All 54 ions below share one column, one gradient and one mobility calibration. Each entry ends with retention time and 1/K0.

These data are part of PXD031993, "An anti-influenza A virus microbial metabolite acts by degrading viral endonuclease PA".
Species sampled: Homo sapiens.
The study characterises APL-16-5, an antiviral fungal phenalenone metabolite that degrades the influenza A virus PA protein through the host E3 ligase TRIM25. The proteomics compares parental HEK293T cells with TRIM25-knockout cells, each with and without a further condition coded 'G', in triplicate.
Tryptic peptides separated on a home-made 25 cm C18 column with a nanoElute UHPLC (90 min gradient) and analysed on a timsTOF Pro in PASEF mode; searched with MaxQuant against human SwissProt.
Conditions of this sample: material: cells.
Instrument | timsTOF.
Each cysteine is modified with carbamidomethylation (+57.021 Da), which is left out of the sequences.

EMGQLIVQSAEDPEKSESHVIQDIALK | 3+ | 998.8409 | 61.3 min | 1.150
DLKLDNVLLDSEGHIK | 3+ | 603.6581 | 54.9 min | 0.888
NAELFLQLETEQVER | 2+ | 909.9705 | 66.4 min | 1.119
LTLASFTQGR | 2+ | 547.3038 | 46.4 min | 0.887
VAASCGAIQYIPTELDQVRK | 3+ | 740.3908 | 53.8 min | 0.998
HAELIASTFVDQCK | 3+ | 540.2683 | 38.8 min | 0.879
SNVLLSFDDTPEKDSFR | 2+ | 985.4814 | 54.5 min | 1.209
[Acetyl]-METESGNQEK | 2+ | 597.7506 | 11.5 min | 0.920
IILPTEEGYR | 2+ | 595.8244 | 40.7 min | 0.941
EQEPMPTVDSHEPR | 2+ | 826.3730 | 17.9 min | 1.082
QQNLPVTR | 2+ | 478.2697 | 13.2 min | 0.840
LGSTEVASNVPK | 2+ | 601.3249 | 20.1 min | 0.936
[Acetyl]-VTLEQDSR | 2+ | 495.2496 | 17.4 min | 0.840
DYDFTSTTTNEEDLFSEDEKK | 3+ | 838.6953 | 50.9 min | 1.042
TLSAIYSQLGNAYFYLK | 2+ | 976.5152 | 80.8 min | 1.211
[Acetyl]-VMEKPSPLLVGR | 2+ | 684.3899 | 53.2 min | 1.007
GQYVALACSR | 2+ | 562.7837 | 22.5 min | 0.926
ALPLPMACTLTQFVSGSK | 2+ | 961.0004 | 83.6 min | 1.171
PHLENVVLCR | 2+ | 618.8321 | 28.4 min | 0.940
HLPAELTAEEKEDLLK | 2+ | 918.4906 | 38.0 min | 1.213
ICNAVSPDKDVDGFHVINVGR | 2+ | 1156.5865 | 43.7 min | 1.309
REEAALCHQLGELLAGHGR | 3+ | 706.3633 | 45.8 min | 0.971
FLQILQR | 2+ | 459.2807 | 47.0 min | 0.813
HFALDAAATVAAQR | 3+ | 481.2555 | 37.2 min | 0.843
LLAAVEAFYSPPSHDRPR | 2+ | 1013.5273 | 48.0 min | 1.251
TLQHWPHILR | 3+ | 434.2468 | 29.6 min | 0.784
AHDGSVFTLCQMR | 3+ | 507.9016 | 38.0 min | 0.775
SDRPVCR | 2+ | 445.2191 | 4.7 min | 0.777
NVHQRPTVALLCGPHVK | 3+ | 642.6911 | 22.8 min | 0.944
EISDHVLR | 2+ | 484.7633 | 14.7 min | 0.842
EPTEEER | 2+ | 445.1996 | 6.8 min | 0.802
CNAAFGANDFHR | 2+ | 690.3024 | 21.3 min | 1.027
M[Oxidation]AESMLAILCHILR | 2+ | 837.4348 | 84.8 min | 1.149
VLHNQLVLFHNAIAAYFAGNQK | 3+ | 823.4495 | 73.6 min | 0.985
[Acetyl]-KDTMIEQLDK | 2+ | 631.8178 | 13.2 min | 0.971
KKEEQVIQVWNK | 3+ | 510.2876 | 21.5 min | 0.762
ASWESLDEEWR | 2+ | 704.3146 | 53.9 min | 0.986
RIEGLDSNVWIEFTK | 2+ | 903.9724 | 66.2 min | 1.120
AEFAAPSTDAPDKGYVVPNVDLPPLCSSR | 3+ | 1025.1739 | 65.5 min | 1.054
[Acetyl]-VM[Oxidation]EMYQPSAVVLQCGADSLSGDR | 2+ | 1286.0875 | 46.5 min | 1.333
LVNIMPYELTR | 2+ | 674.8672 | 61.9 min | 0.968
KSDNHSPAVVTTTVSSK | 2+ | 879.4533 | 10.2 min | 1.111
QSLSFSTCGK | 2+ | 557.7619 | 22.5 min | 0.877
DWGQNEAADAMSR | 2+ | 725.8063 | 31.7 min | 0.984
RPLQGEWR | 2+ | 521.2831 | 13.3 min | 0.878
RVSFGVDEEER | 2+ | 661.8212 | 19.4 min | 0.960
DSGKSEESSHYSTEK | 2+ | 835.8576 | 6.6 min | 1.038
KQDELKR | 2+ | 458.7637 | 0.8 min | 0.810
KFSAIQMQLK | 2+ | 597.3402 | 33.4 min | 0.942
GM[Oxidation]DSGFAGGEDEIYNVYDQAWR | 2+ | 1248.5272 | 69.4 min | 1.279
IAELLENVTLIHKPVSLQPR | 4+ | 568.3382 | 60.7 min | 0.908
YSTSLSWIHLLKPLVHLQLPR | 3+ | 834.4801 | 79.6 min | 1.010
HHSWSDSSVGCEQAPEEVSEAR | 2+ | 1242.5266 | 21.7 min | 1.249
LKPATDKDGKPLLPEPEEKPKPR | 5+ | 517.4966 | 14.4 min | 0.886